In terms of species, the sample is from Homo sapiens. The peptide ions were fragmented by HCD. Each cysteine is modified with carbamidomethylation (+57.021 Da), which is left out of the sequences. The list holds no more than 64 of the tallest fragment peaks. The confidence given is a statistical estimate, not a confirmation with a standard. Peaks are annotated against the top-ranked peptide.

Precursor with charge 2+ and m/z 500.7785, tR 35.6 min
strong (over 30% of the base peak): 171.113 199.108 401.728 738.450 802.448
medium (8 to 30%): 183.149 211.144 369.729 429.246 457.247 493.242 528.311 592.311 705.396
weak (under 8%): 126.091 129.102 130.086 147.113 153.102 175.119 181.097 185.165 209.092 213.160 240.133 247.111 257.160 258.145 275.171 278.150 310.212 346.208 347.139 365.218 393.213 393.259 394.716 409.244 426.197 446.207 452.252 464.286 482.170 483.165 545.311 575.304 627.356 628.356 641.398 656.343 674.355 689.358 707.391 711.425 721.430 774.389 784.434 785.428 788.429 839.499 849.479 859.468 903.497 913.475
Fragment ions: 147.113: y1 | 275.171: y2 | 346.208: y3 | 493.242: y4 | 592.311: y5 | 705.396: y6 | 802.448: y7 | 401.728: y7^2+ | 903.497: y8 | 452.252: y8^2+ | 199.108: b2 | 409.244: b4 | 129.102: y1-H2O | 130.086: y1-NH3 | 257.160: y2-H2O | 258.145: y2-NH3 | 429.246: y4-CH4SO | 528.311: y5-CH4SO | 641.398: y6-CH4SO | 738.450: y7-CH4SO | 785.428: y7-NH3 | 369.729: y7-CH4SO^2+ | 393.213: y7-NH3^2+ | 839.499: y8-CH4SO | 181.097: b2-H2O | 278.150: b3-H2O | 171.113: a2 | 183.149: int. PL-CO | 185.165: int. LV-CO | 211.144: int. PL | 213.160: int. LV | 247.111: int. VM(ox) | 310.212: int. PLV | 347.139: int. M(ox)AQ | 446.207: int. VM(ox)AQ | 457.247: int. PLVM(ox) | 656.343: int. PLVM(ox)AQ
Likeliest peptide: PTPLVM(ox)AQK
Conf.: secure
Elemental formula: C44H77N11O13S; Calculated mass: 999.5423 Da; Explained intensity: 92%; Bonds covered: 8 of 8; From protein: Proline and serine-rich protein 2 (PROSER2, Q86WR7)